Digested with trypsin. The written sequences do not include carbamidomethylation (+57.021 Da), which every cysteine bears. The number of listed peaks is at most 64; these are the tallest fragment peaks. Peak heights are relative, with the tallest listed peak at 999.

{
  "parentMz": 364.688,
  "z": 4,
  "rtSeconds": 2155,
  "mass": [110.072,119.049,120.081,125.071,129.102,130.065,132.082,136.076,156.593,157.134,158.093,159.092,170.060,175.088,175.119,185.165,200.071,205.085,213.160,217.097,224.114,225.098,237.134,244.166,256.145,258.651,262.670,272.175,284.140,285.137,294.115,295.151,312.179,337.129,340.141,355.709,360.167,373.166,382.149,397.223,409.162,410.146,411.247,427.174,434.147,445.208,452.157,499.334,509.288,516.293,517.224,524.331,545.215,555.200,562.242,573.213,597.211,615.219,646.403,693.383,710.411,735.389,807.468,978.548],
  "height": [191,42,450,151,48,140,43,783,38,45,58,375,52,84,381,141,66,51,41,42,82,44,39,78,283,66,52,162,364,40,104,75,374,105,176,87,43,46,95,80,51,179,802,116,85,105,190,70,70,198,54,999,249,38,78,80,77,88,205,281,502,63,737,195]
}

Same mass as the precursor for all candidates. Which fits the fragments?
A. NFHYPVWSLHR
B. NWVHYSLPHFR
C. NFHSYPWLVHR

C. The counts of b and y ions that match are 4 for A, 1 for B and 9 for C.

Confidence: secure
Ions assigned: immonium H (110.072), immonium F (120.081), immonium Y (136.076), y2^2 (156.593), y1-NH3 (158.093), immonium W (159.092), y1 (175.119), internal-LV-CO (185.165), internal-LV (213.160), internal-HS (225.098), internal-VH (237.134), internal-PW-CO (256.145), y4^2 (262.670), internal-PW (284.140), internal-FH (285.137), y2-NH3 (295.151), y2 (312.179), y5^2 (355.709), b3-NH3 (382.149), internal-PWL (397.223), y3 (411.247), y4 (524.331), y5-NH3 (693.383), y5 (710.411), y6 (807.468)